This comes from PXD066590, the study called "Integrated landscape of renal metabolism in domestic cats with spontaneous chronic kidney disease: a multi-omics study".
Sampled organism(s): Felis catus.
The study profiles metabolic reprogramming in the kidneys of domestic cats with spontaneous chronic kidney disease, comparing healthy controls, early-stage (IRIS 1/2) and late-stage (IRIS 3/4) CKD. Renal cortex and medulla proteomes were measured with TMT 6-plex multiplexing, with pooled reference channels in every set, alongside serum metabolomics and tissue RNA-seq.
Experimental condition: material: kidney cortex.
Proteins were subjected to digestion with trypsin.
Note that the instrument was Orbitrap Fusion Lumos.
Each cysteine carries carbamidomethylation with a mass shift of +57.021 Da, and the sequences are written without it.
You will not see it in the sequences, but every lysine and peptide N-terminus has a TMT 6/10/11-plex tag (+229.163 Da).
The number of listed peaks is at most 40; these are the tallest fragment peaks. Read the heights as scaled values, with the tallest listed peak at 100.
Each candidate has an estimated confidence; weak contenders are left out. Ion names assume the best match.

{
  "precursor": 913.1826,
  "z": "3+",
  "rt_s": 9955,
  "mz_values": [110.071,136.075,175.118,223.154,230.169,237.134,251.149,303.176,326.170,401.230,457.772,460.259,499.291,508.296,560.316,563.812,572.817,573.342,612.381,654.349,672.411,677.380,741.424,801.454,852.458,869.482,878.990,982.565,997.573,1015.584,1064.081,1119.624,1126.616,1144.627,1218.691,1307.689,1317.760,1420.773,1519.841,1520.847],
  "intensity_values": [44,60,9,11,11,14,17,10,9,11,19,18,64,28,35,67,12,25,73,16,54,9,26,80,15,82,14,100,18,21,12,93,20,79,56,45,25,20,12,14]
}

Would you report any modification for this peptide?
No modifications to list.

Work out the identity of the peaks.
175.118 -> y1 +R; 303.176 -> y3 +AG; 612.381 -> y6 +PLV; 741.424 -> y7 +E; 869.482 -> y8 +Q; 982.565 -> y9 +L; 1119.624 -> y10 +H; 560.316 -> y10^2; 1218.691 -> y11 +V; 1317.760 -> y12 +V; 460.259 -> b2 +TE; 573.342 -> b3 +L; 672.411 -> b4 +V; 801.454 -> b5 +E; 1015.584 -> b7 +LT; 1144.627 -> b8 +E; 1307.689 -> b9 +Y; 1420.773 -> b10 +L; 1519.841 -> b11 +V; 852.458 -> y8-NH3; 997.573 -> b7-H2O; 1126.616 -> b8-H2O; 223.154 -> int HL-CO; 237.134 -> int VH; 251.149 -> int HL; 110.071 -> immonium H; 136.075 -> immonium Y; 230.169 -> whole tag; 1520.847 -> b11 iso1

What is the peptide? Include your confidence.
1. TELVELTEYLVVHLQEPLVAGR (0.99)